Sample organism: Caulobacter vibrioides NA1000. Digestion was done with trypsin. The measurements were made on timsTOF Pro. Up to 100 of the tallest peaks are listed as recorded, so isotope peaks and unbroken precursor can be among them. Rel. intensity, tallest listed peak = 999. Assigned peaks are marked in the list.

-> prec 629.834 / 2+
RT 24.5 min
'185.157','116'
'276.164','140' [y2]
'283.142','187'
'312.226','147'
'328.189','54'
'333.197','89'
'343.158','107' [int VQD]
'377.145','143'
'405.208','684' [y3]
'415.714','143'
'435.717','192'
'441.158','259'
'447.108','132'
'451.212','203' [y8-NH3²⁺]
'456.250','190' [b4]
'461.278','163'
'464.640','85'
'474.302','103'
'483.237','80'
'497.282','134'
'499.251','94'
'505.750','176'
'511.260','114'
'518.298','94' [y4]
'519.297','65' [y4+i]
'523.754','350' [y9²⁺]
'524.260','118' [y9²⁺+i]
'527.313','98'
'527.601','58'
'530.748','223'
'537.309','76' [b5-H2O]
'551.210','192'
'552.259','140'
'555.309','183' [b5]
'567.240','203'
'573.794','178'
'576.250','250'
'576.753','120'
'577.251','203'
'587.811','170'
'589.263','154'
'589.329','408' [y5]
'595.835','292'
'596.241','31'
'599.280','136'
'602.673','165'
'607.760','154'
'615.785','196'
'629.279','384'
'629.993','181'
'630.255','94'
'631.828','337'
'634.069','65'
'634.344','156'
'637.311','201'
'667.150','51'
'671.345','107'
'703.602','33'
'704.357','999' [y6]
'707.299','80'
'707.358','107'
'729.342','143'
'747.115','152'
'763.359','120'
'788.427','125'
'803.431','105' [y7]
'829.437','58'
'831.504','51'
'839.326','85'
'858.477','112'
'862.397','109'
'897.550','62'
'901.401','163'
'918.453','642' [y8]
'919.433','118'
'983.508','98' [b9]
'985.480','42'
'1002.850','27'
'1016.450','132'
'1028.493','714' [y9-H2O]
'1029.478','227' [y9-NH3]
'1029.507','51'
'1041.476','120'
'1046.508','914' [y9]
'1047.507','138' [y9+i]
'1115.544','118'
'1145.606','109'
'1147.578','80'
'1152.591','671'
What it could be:
#1 LVQDVDAIETR	firm, 99%
Modified residues: none
Elemental formula: C53H91N15O20
Theoretical neutral mass: 1257.6565 Da
Matched intensity: 40%
Backbone bonds with an ion: 8 of 10
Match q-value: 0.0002
Source protein: ABC transporter, ATP-binding protein cydC (cydC, A0A0H3C4M4)
Neutral mass: 1257.653 Da
Order not fixed by the main ion series: L1-V2, T10-R11